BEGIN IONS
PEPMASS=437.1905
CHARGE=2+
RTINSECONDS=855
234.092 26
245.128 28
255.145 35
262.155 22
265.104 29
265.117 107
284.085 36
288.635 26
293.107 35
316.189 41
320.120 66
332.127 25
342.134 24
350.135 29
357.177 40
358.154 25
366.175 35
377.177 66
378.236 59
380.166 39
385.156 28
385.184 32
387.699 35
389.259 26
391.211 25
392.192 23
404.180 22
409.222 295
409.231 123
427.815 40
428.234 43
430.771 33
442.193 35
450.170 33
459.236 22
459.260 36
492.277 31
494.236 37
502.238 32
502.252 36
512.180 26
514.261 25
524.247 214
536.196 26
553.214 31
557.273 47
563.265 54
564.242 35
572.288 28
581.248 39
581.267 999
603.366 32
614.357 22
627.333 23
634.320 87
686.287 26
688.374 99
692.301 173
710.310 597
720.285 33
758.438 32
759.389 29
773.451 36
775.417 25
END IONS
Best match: YEGDFSR (0.99)
Modifications: none; Molecular formula: C38H52N10O14; Error: +0.0 ppm; Share of listed intensity explained: 59%; Bond coverage: 5 of 6; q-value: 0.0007; From protein: Phosphoribosylaminoimidazole-succinocarboxamide synthase 1 (purC1, Q9A5F9); Protein positions: 185-191; Cleavage: one end was not made by the enzyme; Residues whose order the peaks leave open: S6-R7
Interpreted peaks:
262.155	y2 +SR
409.222	y3 +F
524.247	y4 +D
581.267	y5 +G
710.310	y6 +E
293.107	b2 +YE
350.135	b3 +G
245.128	y2-NH3
391.211	y3-H2O
392.192	y3-NH3
563.265	y5-H2O
564.242	y5-NH3
692.301	y6-H2O
332.127	b3-H2O
265.117	a2

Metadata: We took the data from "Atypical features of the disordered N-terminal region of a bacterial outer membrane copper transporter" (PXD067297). organism=Caulobacter vibrioides NA1000. Experimental condition: strain: NA1000; medium: PYE. Cleaved with trypsin. Note that the instrument was timsTOF Pro.